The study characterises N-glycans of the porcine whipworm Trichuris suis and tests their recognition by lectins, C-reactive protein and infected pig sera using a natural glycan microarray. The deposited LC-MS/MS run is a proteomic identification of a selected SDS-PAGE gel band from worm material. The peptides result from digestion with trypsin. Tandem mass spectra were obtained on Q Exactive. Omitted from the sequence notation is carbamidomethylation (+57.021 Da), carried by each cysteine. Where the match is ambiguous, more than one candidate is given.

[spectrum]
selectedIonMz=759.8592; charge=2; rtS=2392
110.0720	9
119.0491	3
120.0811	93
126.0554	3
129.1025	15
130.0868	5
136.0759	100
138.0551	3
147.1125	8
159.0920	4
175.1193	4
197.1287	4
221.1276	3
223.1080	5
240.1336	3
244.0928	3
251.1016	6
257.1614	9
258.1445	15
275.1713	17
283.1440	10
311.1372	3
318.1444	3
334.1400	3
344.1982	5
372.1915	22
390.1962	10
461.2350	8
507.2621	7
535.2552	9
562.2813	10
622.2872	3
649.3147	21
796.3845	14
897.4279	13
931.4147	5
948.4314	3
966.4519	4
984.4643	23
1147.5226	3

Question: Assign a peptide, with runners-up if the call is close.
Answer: [-17.0265]-QLFYSTFSTADQK
Chance of being right: 99%

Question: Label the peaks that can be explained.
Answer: 147.1125: y1 | 275.1713: y2 | 390.1962: y3 | 461.2350: y4 | 562.2813: y5 | 649.3147: y6 | 796.3845: y7 | 897.4279: y8 | 984.4643: y9 | 1147.5226: y10 | 372.1915: b3 | 535.2552: b4 | 622.2872: b5 | 129.1025: y1-H2O | 130.0868: y1-NH3 | 257.1614: y2-H2O | 258.1445: y2-NH3 | 966.4519: y9-H2O | 197.1287: a2 | 344.1982: a3 | 507.2621: a4 | 223.1080: YS-CO internal | 244.0928: DQ internal | 251.1016: YS internal | 283.1440: FY-CO internal | 311.1372: FY internal | 120.0811: imm(F) | 136.0759: imm(Y)

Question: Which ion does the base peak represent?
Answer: Assignment for m/z 136.0759: imm(Y), i.e. the immonium ion of tyrosine.